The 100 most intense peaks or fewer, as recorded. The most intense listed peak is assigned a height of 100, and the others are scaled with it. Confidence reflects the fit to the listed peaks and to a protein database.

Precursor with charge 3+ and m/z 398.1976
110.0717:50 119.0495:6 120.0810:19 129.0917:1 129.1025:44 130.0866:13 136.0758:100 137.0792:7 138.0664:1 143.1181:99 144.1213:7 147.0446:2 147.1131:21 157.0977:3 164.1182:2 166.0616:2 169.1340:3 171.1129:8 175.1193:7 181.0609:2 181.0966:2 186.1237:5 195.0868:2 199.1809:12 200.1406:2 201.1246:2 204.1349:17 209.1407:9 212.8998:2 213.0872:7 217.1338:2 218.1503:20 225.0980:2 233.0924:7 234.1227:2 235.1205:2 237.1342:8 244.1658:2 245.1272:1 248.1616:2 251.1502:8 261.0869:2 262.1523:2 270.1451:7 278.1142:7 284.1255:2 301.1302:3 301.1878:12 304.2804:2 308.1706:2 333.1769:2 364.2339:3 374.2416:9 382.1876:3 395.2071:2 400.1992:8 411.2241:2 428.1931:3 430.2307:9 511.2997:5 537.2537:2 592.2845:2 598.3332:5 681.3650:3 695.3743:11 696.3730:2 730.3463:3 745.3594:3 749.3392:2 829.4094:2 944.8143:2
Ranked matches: {"GIYNM[Oxidation]SHGIGK": "near certain, 99%"}
Mods: oxidation on M5
Monoisotopic mass: 1191.5706 Da
Precursor mass error: +0.3 ppm
Bond coverage: 6 of 10
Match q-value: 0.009
Order not shown by the fragments: G1-I2, Y3-M5, G8-I9
Fragment ions: 136.08 [immonium Y], 143.12 [a2+], 110.07 [immonium H], 129.10 [y1-H2O+], 147.11 [y1+], 204.13 [y2+], 130.09 [y1-NH3+], 374.24 [y4+], 171.11 [b2+], 137.08 [immonium Y isotope], 144.12 [a2+ isotope], 278.11 [int. YN], 598.33 [y6+], 186.12 [y2-H2O+], 511.30 [y5+], 681.37 [y7-CH4SO+], 308.17 [int. HGI], 225.10 [int. SH], 395.21 [int. SHGI], 195.09 [int. HG]

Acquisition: The protease here was trypsin. The mass spectrometer was Q Exactive.